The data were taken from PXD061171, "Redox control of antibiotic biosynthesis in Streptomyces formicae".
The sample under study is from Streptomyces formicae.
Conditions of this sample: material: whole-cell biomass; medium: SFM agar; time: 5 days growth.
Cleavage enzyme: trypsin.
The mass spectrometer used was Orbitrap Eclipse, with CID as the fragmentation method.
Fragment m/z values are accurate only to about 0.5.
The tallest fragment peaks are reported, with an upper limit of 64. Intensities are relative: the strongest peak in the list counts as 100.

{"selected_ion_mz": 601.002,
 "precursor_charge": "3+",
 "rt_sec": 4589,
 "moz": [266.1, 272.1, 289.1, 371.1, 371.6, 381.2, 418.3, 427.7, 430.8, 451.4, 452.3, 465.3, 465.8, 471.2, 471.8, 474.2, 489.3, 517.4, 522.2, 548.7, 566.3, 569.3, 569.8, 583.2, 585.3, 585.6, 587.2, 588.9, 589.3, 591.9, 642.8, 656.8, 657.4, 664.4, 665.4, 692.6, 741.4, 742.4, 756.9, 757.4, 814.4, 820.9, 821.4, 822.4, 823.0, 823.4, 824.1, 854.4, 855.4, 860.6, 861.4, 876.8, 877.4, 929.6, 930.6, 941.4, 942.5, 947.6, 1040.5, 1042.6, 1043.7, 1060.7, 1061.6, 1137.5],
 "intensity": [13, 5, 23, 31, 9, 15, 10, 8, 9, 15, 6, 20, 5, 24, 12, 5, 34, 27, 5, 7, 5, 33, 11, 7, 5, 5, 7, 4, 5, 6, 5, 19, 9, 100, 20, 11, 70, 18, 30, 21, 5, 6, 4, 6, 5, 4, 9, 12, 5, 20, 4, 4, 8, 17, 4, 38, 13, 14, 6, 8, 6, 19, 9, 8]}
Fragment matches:
| m/z | ion |
|---|---|
| 289.1 | y2 +NR |
| 489.3 | y4 +AE |
| 741.4 | y6 +HD |
| 371.1 | y6 2+ |
| 854.4 | y7 +I |
| 427.7 | y7 2+ |
| 941.4 | y8 +S |
| 1040.5 | y9 +V |
| 1137.5 | y10 +P |
| 569.3 | y10 2+ |
| 642.8 | y11 2+ +F |
| 517.4 | b2 +(+304.21)-IV |
| 664.4 | b3 +F |
| 381.2 | b4 2+ +P |
| 860.6 | b5 +V |
| 430.8 | b5 2+ |
| 947.6 | b6 +S |
| 474.2 | b6 2+ |
| 1060.7 | b7 +I |
| 656.8 | b9 2+ +HD |
| 756.9 | b11 2+ +AE |
| 272.1 | y2-NH3 |
| 587.2 | y5-NH3 |
| 929.6 | b6-H2O |
| 465.3 | b6-H2O 2+ |
| 1042.6 | b7-H2O |
| 418.3 | b1 or y3 |
| 471.2 | y8 2+ or y4-H2O |
| 692.6 | b10 2+ or y12 2+ |
| 665.4 | b3 iso1 |
| 742.4 | y6 iso1 |
| 855.4 | y7 iso1 |
| 861.4 | b5 iso1 |
| 930.6 | b6-H2O iso1 |
| 942.5 | y8 iso1 |
| 1043.7 | b7-H2O iso1 |
| 1061.6 | b7 iso1 |
Candidate: (+304.21)-IVFPVSIHDAENR (high)
Chemical formula: C75[13C]7H130N20[15N]2O23 | Monoisotopic mass: 1799.9855 Da | Share of listed intensity explained: 78% | Bond coverage: 8 of 12 | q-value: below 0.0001 | Taxon: Streptomyces formicae | Stretches of unproven order: I1-V2, H8-D9, A10-E11, N12-R13